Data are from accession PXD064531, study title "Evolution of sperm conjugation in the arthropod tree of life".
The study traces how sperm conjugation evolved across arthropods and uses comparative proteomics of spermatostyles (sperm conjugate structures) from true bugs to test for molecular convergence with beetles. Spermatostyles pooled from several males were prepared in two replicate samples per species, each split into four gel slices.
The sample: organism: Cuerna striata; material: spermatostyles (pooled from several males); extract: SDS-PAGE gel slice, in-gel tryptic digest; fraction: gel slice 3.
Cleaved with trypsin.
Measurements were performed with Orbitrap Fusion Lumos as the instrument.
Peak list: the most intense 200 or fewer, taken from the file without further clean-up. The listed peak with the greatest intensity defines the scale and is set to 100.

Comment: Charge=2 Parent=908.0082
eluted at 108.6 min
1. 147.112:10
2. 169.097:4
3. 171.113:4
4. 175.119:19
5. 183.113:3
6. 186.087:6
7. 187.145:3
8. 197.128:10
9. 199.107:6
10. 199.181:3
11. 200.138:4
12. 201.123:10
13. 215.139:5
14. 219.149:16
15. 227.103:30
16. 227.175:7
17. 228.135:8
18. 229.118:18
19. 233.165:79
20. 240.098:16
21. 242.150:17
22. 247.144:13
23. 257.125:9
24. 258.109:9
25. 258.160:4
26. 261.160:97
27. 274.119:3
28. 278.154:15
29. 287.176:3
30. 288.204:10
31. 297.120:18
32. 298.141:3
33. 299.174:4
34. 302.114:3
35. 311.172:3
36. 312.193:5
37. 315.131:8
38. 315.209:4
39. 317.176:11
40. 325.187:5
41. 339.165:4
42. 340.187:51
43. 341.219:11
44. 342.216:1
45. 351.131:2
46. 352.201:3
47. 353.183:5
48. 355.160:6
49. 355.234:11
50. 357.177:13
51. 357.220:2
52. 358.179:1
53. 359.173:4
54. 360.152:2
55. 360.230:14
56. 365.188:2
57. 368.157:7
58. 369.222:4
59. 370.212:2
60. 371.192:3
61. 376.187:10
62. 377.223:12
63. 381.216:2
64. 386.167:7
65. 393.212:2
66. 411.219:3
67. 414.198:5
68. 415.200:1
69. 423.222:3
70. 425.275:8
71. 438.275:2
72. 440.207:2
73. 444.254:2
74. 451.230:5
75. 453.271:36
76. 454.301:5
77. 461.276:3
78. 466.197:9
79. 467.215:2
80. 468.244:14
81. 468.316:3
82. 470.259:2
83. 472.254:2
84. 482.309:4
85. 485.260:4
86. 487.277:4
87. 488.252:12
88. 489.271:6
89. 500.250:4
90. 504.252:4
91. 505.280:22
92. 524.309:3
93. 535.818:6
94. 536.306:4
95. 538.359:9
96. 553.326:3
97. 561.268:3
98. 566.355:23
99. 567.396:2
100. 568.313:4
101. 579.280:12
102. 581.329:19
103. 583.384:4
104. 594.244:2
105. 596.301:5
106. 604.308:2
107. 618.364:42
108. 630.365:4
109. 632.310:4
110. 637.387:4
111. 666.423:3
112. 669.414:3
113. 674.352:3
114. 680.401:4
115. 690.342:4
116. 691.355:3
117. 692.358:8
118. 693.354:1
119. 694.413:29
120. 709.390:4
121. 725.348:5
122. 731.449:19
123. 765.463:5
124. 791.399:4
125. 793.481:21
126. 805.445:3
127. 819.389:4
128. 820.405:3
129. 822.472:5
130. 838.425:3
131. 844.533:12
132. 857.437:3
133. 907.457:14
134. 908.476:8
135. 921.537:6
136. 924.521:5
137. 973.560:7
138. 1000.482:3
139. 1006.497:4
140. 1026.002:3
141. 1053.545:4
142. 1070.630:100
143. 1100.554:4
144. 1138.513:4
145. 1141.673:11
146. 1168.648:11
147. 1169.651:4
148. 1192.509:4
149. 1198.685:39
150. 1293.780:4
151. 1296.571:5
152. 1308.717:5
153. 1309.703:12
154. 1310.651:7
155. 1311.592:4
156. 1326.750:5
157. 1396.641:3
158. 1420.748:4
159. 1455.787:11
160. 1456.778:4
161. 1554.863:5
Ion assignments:
147.112 → y1 +K
278.154 → y2 +M
377.223 → y3 +V
505.280 → y4 +Q
618.364 → y5 +L
731.449 → y6 +I
844.533 → y7 +I
1070.630 → y9 +PE
535.818 → y9^2+
1141.673 → y10 +A
1198.685 → y11 +G
1326.750 → y12 +Q
1455.787 → y13 +E
1554.863 → y14 +V
261.160 → b2 +IF
360.230 → b3 +V
489.271 → b4 +E
674.352 → b6 +QG
488.252 → y4-17
342.216 → b3-18
233.165 → a2
461.276 → a4
169.097 → AP internal
186.087 → QG internal
199.107 → PE-28 internal
199.181 → II-28 internal
200.138 → QV-28 internal
201.123 → VE-28 internal
219.149 → FV-28 internal
227.103 → PE internal
227.175 → II internal
228.135 → QV internal
229.118 → VE internal
240.098 → EQ-18 internal
242.150 → LQ internal
247.144 → FV internal
257.125 → QGA internal
258.109 → EQ internal
297.120 → EQG-18 internal
298.141 → APE internal
315.131 → EQG internal
339.165 → VEQ-18 internal
340.187 → PEI internal
341.219 → LQV internal
355.160 → GAPE internal
355.234 → ILQ internal
357.177 → VEQ internal
358.179 → FVE-18 internal
359.173 → QVM internal
376.187 → FVE internal
386.167 → EQGA internal
414.198 → VEQG internal
453.271 → PEII internal
454.301 → ILQV internal
468.316 → IILQ internal
566.355 → PEIIL internal
694.413 → PEIILQ internal
415.200 → VEQG internal M+1
1456.778 → y13 M+1
Sequences that fit:
  IFVEQGAPEIILQVMK (almost certain)
PTMs: none | Theoretical neutral mass: 1814.0012 Da | Matched intensity: 65% | Source protein: Armadillo repeat-containing protein 6 (g.28101, A0A1B6GV47) | Neutral mass: 1814.002 Da